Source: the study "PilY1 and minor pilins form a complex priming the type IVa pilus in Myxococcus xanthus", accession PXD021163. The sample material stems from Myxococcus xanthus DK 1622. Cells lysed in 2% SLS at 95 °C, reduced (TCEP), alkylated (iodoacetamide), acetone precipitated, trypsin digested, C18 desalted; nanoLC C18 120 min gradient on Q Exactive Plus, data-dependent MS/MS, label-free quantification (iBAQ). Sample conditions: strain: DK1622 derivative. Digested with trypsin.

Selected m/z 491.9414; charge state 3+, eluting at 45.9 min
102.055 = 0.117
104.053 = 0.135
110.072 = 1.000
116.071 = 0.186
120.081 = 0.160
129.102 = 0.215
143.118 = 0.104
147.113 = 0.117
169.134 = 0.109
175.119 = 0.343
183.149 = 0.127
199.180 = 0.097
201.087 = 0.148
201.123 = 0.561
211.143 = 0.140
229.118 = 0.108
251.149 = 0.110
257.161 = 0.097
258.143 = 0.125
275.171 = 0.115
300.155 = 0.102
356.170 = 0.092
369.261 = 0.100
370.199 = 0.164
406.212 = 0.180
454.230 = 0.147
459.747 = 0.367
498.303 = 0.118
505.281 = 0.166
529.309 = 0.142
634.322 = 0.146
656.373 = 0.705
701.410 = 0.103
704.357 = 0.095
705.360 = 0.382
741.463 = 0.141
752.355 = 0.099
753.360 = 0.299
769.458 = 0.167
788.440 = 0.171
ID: RVIETGIAEVMQK, confident
PTMs: none; Chemical formula: C63H112N18O20S; Mass error: +0.2 ppm; From protein: Serine/threonine protein kinase (MXAN_4434, Q1D418); Position in protein: 299-311; Protein's organism: Myxococcus xanthus; Measured neutral mass: 1472.802 Da; Stretches of unproven order: R1-I3, T5-G6
Peak labels:
102.055 = 0.117 (Imm-E)
104.053 = 0.135 (Imm-M)
110.072 = 1.000 (n/a)
116.071 = 0.186 (n/a)
120.081 = 0.160 (b2-NH3++)
129.102 = 0.215 (y1-H2O)
143.118 = 0.104 (n/a)
147.113 = 0.117 (y1)
169.134 = 0.109 (n/a)
175.119 = 0.343 (n/a)
183.149 = 0.127 (n/a)
199.180 = 0.097 (n/a)
201.087 = 0.148 (n/a)
201.123 = 0.561 (n/a)
211.143 = 0.140 (n/a)
229.118 = 0.108 (n/a)
251.149 = 0.110 (n/a)
257.161 = 0.097 (y2-H2O)
258.143 = 0.125 (y2-NH3)
275.171 = 0.115 (y2)
300.155 = 0.102 (internal AEV)
356.170 = 0.092 (n/a)
369.261 = 0.100 (b3)
370.199 = 0.164 (n/a)
406.212 = 0.180 (y3)
454.230 = 0.147 (n/a)
459.747 = 0.367 (n/a)
498.303 = 0.118 (b4)
505.281 = 0.166 (y4)
529.309 = 0.142 (n/a)
634.322 = 0.146 (y5)
656.373 = 0.705 (b6)
701.410 = 0.103 (n/a)
704.357 = 0.095 (n/a)
705.360 = 0.382 (y6)
741.463 = 0.141 (a7)
752.355 = 0.099 (n/a)
753.360 = 0.299 (n/a)
769.458 = 0.167 (b7)
788.440 = 0.171 (n/a)